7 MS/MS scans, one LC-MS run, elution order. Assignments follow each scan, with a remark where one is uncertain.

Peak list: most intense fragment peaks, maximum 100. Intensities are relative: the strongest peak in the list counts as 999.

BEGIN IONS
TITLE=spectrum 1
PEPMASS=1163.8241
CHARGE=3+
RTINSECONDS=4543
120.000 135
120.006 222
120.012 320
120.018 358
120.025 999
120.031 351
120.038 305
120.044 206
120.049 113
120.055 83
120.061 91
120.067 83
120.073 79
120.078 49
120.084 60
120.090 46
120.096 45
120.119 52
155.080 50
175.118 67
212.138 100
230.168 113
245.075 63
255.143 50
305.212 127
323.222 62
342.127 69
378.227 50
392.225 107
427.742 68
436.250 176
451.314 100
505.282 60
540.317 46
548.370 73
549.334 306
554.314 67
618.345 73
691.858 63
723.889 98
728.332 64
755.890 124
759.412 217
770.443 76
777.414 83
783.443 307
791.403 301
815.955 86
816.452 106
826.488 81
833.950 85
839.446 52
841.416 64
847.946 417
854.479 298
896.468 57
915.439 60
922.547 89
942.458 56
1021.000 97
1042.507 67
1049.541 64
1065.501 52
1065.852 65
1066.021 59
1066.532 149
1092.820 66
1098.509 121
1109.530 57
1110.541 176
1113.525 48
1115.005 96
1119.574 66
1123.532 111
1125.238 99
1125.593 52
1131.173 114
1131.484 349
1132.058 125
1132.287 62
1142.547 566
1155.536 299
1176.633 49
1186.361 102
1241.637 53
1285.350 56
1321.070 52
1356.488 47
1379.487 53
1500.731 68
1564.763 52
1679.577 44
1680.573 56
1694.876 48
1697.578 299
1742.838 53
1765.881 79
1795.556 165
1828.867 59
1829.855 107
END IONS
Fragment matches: 1795.556 y16, 436.250 b1 +(tmtpro)-M, 549.334 b2 +L, 783.443 b4 +PH, 392.225 b4++, 854.479 b5 +A, 427.742 b5++, 554.314 b8++ +PGV, 618.345 b9++ +Q, 691.858 b10++ +M(ox), 755.890 b11++ +Q, 791.403 b12++ +A, 1694.876 b13 +I, 847.946 b13++, 896.468 b14++ +P, 245.075 y2-H2O, 1186.361 y11-H3PO4, 1697.578 y16-H3PO4, 1564.763 b12-NH3, 826.488 a5, 1131.173 p-H3PO4+++, 342.127 PED internal, 305.212 tag ion
Best candidate: (tmtpro)-MLPHAPGVQM(ox)QAIPEDAVHEDS(ph)GDEDGED
Est. probability: 90%
Could also be: n/a
PTMs: a TMTpro tag on the N-terminus, oxidation on M10 and phosphorylation on S22
Chemical formula: C135[13C]7H219N36[15N]2O58PS2
Intensity explained: 28%
Observed mass: 3488.450 Da
Specificity: one end was not made by the enzyme

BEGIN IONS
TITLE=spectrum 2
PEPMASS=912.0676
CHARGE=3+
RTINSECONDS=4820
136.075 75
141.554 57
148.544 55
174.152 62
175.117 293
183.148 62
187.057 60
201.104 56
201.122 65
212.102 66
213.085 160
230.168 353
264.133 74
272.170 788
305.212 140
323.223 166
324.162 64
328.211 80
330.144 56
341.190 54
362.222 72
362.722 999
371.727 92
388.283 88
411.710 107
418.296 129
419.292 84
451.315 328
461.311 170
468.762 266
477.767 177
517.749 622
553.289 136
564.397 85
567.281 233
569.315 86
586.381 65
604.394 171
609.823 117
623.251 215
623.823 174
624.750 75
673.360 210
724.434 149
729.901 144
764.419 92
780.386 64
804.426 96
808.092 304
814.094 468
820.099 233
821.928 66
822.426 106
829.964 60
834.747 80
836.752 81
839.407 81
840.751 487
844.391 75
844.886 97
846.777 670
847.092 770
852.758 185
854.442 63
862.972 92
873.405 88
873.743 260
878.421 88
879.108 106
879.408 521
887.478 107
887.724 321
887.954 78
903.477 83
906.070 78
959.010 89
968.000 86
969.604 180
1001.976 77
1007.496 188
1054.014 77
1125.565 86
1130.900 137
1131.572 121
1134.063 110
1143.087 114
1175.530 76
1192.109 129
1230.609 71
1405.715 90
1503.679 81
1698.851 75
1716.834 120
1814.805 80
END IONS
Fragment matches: 175.117 y1 +R, 272.170 y2 +P, 623.251 y5 +PSS(ph), 461.311 b1 +(tmtpro)-R, 328.211 b3++ +PP, 411.710 b4++ +S(ph), 517.749 b6++ +PD, 567.281 b7++ +V, 623.823 b8++ +I, 673.360 b9++ +V, 729.901 b10++ +L, 341.190 y3-H3PO4, 1503.679 y13-H3PO4, 1814.805 y16-H3PO4, 724.434 b4-H3PO4, 362.722 b4-H3PO4++, 468.762 b6-H3PO4++, 821.928 b12-H3PO4++, 1007.496 b15-H3PO4++, 879.408 p-H3PO4+++, 906.070 p-H2O+++, 305.212 tag ion, 822.426 b12-H3PO4++ M+1
Best candidate: (tmtpro)-RPPS(ph)PDVIVLS(ph)DNEQPSS(ph)PR
Est. probability: 95%
Could also be: n/a
PTMs: a TMTpro tag on the N-terminus, phosphorylation on S4, phosphorylation on S11 and phosphorylation on S18
Chemical formula: C101[13C]7H180N29[15N]2O45P3
Intensity explained: 37%
Species: Homo sapiens
Observed mass: 2733.181 Da

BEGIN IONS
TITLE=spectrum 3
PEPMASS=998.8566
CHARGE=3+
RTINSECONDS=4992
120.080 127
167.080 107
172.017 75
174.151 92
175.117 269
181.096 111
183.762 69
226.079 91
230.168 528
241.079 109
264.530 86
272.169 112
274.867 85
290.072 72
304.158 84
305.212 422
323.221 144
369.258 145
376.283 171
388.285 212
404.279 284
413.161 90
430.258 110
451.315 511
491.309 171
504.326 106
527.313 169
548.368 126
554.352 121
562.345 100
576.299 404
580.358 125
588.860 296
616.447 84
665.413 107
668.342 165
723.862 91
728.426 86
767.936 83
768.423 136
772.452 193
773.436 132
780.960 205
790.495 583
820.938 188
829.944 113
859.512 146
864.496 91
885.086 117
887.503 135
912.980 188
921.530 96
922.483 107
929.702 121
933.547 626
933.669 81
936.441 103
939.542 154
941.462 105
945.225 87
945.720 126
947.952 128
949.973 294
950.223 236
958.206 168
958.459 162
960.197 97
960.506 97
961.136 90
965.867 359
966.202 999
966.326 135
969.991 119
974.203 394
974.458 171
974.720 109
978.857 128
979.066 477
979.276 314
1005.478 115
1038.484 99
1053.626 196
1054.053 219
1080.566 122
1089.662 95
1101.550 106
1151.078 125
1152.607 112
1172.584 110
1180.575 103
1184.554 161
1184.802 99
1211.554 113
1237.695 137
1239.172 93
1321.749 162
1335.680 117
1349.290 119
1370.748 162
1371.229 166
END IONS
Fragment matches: 451.315 y1 +K(tmtpro), 580.358 y2 +E, 790.495 y4 +PL, 576.299 y7++ +PPS(ph), 1335.680 y9 +PS, 668.342 y9++, 404.279 b1 +(tmtpro)-V, 491.309 b2 +S, 554.352 b5++ +PSK(tmtpro), 829.944 b10++, 1151.078 b16++, 562.345 y2-H2O, 859.512 y5-H3PO4, 430.258 y5-H3PO4++, 1053.626 y7-H3PO4, 527.313 y7-H3PO4++, 1237.695 y9-H3PO4, 588.860 b6-H3PO4++, 780.960 b10-H3PO4++, 820.938 b10-H2O++, 912.980 b12-H2O++, 921.530 b13-H3PO4++, 376.283 a1, 965.867 p-H3PO4+++, 305.212 tag ion, 966.202 p-H3PO4+++ M+1
Best candidate: (tmtpro)-VSPSK(tmtpro)S(ph)PSLSPSPPS(ph)PLEK(tmtpro) picked at isotope +1
Est. probability: 90%
Could also be: (tmtpro)-VSPSK(tmtpro)SPSLS(ph)PSPPS(ph)PLEK(tmtpro) picked at isotope +1 - 5%
Same sequence; the site is what is uncertain.
PTMs: a TMTpro tag on the N-terminus, a TMTpro tag on K5, phosphorylation on S6, phosphorylation on S15 and a TMTpro tag on K19
Chemical formula: C109[13C]21H218N24[15N]6O44P2
Intensity explained: 37%
Species: Homo sapiens
Observed mass: 2993.548 Da (M+1 peak)

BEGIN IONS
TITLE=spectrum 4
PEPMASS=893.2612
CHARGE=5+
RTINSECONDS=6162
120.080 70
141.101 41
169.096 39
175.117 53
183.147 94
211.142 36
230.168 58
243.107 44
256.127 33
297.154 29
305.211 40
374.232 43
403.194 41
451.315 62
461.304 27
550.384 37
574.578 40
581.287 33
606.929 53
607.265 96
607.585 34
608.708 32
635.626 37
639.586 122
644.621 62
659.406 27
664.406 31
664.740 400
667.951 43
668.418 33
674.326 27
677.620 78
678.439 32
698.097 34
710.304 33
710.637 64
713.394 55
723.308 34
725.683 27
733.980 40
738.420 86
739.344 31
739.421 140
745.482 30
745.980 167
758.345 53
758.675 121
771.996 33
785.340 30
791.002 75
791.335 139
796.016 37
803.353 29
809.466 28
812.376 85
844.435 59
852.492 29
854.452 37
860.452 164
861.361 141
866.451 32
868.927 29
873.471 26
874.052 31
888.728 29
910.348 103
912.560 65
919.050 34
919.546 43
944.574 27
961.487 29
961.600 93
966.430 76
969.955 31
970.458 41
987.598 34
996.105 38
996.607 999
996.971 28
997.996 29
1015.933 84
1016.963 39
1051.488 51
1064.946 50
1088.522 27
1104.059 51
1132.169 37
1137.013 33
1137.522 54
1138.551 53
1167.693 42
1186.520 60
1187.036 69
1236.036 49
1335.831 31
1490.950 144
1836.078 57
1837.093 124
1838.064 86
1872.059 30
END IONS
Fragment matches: 175.117 y1 +R, 961.600 y6, 1490.950 y8 +PK(tmtpro), 745.980 y8++, 912.560 y11++ +SFV, 608.708 y11+++, 996.607 y13++ +PA, 664.740 y13+++, 1132.169 y16++ +N(deam)GV, 1167.693 y17++ +A, 461.304 b1 +(tmtpro)-R, 713.394 b3 +HD, 910.348 b13++, 639.586 b14+++ +P, 1064.946 b16++ +LV, 710.304 b16+++, 733.980 b17+++ +A, 791.335 b19+++ +N(deam)G, 1236.036 b20++ +V, 944.574 y6-NH3, 987.598 y13-H2O++, 723.308 b11-H3PO4++, 861.361 b13-H3PO4++, 966.430 b15-H3PO4++, 1051.488 b17-H3PO4++, 1137.522 b19-H3PO4++, 1187.036 b20-H3PO4++, 141.101 PA-CO internal, 169.096 PA internal, 183.147 PL-CO internal, 211.142 PL internal, 256.127 PAS internal, 403.194 PASF internal, 120.080 Imm-F, 305.211 tag ion, 710.637 b16+++ M+1
Best candidate: (tmtpro)-RHDS(ph)S(ph)GSGHSAFEPLVAN(deam)GVPASFVPK(tmtpro)PGSLK(tmtpro)R
Est. probability: 25%
Could also be: (tmtpro)-RHDS(ph)SGS(ph)GHSAFEPLVANGVPASFVPK(tmtpro)PGSLK(tmtpro)R picked at isotope +1 - 10%; (tmtpro)-RHDSS(ph)GS(ph)GHSAFEPLVANGVPASFVPK(tmtpro)PGSLK(tmtpro)R picked at isotope +1 - 10%; (tmtpro)-RHDS(ph)S(ph)GSGHSAFEPLVANGVPASFVPK(tmtpro)PGSLK(tmtpro)R picked at isotope +1 - 10%
Observed mass: 4461.270 Da

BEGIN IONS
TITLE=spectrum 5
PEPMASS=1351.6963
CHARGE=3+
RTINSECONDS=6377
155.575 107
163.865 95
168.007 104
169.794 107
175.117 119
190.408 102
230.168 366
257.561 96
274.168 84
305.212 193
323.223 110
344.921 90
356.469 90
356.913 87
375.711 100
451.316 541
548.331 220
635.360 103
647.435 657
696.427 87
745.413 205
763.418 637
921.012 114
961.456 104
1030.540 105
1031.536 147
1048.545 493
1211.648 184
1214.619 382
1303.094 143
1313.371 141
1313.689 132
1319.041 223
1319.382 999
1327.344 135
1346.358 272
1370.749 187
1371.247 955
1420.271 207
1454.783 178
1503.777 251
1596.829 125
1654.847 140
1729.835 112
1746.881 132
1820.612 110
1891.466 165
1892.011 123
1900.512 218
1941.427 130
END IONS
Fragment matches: 451.316 y1 +K(tmtpro), 647.435 y3 +PV, 1211.648 y8, 1370.749 y20++, 1596.829 y24++, 548.331 b3 +(tmtpro)-GSV, 635.360 b4 +S, 763.418 b5 +Q, 1048.545 b8 +PST, 745.413 b5-H2O, 1030.540 b8-H2O, 1214.619 b10-H3PO4, 921.012 b13-H3PO4++, 305.212 tag ion, 1031.536 b8-H2O M+1, 1371.247 y20++ M+1
Best candidate: (tmtpro)-GSVSQPSTPS(ph)PPK(tmtpro)PTGIFQTSANSSFEPVK(tmtpro) picked at isotope +1
Est. probability: 60%
Could also be: (tmtpro)-GSVSQPSTPS(ph)PPK(tmtpro)PTGIFQ(deam)TSANSSFEPVK(tmtpro) - 30%
Deamidation and a 13C precursor both add about 1 Da.
Species: Homo sapiens
Observed mass: 4052.067 Da (M+1 peak)

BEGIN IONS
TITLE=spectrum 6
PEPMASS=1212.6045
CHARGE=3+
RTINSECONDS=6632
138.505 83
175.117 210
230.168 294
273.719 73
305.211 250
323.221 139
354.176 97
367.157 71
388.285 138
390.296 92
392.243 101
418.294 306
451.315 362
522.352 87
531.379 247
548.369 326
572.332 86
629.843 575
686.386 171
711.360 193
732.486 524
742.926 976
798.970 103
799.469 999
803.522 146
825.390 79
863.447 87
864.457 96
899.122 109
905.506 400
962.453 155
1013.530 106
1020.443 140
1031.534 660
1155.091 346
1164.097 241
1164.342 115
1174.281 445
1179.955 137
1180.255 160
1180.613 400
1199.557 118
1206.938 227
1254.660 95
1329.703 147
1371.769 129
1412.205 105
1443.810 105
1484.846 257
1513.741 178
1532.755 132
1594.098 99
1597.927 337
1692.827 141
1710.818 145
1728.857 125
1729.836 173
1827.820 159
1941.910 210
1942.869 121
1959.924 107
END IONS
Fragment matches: 175.117 y1 +R, 863.447 y8, 1031.534 y10 +PA, 392.243 b1 +(tmtpro)-S, 711.360 b4 +FGD, 572.332 b5++ +K(tmtpro), 629.843 b6++ +D, 1371.769 b7 +L, 686.386 b7++, 1484.846 b8 +I, 742.926 b8++, 1597.927 b9 +L, 799.469 b9++, 905.506 b11++ +PN(deam), 1013.530 y10-H2O, 1513.741 y16-H2O, 1179.955 p-H3PO4+++, 1206.938 p-NH3+++, 305.211 tag ion, 864.457 y8 M+1
Best candidate: (tmtpro)-SFGDK(tmtpro)DLILPN(deam)GGT(ph)PAGTSSPASSSSLLNR
Est. probability: 80%
Could also be: (tmtpro)-SFGDK(tmtpro)DLILPNGGTPAGTSS(ph)PASSSSLLNR picked at isotope +1 - 10%
Species: Homo sapiens
Observed mass: 3634.792 Da

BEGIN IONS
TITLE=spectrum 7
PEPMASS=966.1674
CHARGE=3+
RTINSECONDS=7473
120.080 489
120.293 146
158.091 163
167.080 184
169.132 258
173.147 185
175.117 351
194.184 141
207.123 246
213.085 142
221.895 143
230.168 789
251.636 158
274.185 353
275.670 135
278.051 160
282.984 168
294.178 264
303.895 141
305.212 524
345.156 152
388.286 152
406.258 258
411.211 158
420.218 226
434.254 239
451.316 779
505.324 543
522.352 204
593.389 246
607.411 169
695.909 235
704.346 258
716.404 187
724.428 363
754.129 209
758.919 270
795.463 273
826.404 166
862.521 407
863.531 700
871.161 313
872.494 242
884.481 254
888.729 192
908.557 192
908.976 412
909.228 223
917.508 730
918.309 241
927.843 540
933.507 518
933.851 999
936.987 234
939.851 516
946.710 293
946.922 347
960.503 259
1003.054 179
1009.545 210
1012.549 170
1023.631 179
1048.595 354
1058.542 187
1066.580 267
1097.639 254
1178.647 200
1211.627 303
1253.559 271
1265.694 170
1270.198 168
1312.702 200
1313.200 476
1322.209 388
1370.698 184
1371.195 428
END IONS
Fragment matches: 451.316 y1 +K(tmtpro), 522.352 y2 +A, 593.389 y3 +A, 724.428 y4 +M, 795.463 y5 +A, 434.254 b1 +(tmtpro)-E, 505.324 y2-NH3, 704.346 b4-H3PO4, 406.258 a1, 305.212 tag ion
Best candidate: (tmtpro)-ENSS(ph)PENK(tmtpro)NWLLAMAAK(tmtpro) picked at isotope +1
Est. probability: 30%
Could also be: (tmtpro)-ENS(ph)SPENK(tmtpro)NWLLAMAAK(tmtpro) picked at isotope +1 - 20%; (tmtpro)-ENS(ph)SPENK(tmtpro)N(deam)WLLAMAAK(tmtpro) - 20%; (tmtpro)-ENS(ph)SPEN(deam)K(tmtpro)NWLLAMAAK(tmtpro) - 20%
Observed mass: 2895.480 Da (M+1 peak)

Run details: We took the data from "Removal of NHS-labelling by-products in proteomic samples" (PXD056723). Species listed for the study: Homo sapiens and Bos taurus. The study develops a post-labelling treatment to reverse over-labelling of serine, threonine and tyrosine residues by NHS-ester isobaric (TMT) reagents, aiming to improve identification and quantitation. A BSA/casein digest was treated with methanol, ammonium hydroxide, hydroxylamine or methylamine, and TMTpro-labelled Expi293 human cell peptides were quenched with Tris, hydroxylamine or methylamine, then pooled and phospho-enriched to test compatibility with phosphopeptides. Recorded for this sample: strain: Expi293; material: cell line tryptic peptides; treatment: pooled quench conditions; extract: phosphopeptide enriched (Zr IMAC); pooled channels: Tris, hydroxylamine, methylamine quench. Digestion was done with trypsin. The measurements used Orbitrap Ascend as the mass spectrometer and HCD for fragmentation.